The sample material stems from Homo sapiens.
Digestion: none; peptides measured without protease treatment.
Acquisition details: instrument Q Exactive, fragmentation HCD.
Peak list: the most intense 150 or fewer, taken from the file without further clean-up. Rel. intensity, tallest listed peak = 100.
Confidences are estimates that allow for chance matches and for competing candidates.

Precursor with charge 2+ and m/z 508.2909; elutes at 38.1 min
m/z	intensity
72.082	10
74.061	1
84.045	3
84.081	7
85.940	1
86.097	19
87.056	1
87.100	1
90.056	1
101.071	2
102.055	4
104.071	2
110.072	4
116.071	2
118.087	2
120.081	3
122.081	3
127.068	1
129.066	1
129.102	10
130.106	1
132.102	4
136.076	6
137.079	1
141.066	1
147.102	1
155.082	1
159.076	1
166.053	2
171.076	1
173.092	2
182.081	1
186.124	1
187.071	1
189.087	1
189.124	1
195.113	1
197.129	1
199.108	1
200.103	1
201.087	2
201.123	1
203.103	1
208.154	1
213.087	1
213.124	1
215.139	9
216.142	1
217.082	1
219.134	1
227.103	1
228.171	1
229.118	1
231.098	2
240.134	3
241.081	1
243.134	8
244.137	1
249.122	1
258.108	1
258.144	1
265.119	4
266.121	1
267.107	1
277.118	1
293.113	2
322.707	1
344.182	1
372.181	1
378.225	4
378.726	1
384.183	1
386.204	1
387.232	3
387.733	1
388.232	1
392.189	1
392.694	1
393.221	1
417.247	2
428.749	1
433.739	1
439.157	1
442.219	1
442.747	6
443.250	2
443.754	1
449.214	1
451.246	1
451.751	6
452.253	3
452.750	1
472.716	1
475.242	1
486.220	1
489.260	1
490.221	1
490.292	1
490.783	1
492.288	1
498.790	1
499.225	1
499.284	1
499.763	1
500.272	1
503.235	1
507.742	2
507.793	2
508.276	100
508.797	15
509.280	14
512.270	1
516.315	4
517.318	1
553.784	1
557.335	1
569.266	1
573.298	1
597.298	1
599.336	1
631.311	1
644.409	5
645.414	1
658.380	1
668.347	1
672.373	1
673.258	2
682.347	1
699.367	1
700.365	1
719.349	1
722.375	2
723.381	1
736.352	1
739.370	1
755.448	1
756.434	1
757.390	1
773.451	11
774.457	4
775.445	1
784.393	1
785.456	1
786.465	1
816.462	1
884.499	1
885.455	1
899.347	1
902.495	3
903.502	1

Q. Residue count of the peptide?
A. Peptide length = 8 residues.

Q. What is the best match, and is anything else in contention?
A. LEEKVREL
Probability correct: 99%
Competing matches: none in contention

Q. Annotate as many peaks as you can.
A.
132.102,y1
417.247,y3
516.315,y4
644.409,y5
322.707,y5++
773.451,y6
387.232,y6++
902.495,y7
451.751,y7++
243.134,b2
372.181,b3
500.272,b4
599.336,b5
755.448,b6
378.225,b6++
442.747,b7++
756.434,y6-NH3
433.739,b7-H2O++
215.139,a2
344.182,a3
499.284,p-H2O++
228.171,int KV
240.134,int EK-H2O
258.144,int EK
72.082,immonium V
84.045,immonium E-H2O
84.081,immonium K-NH3
86.097,immonium L/I
102.055,immonium E
87.100,immonium L/I M+1
216.142,a2 M+1
244.137,b2 M+1
378.726,b6++ M+1
387.733,y6++ M+1
388.232,y6++ M+2
443.250,b7++ M+1
443.754,b7++ M+2
452.253,y7++ M+1
517.318,y4 M+1
645.414,y5 M+1
774.457,y6 M+1
903.502,y7 M+1

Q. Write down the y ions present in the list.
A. y1, y3, y4, y5, y6 and y7.

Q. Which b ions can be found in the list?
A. b2, b3, b4, b5, b6 and b7.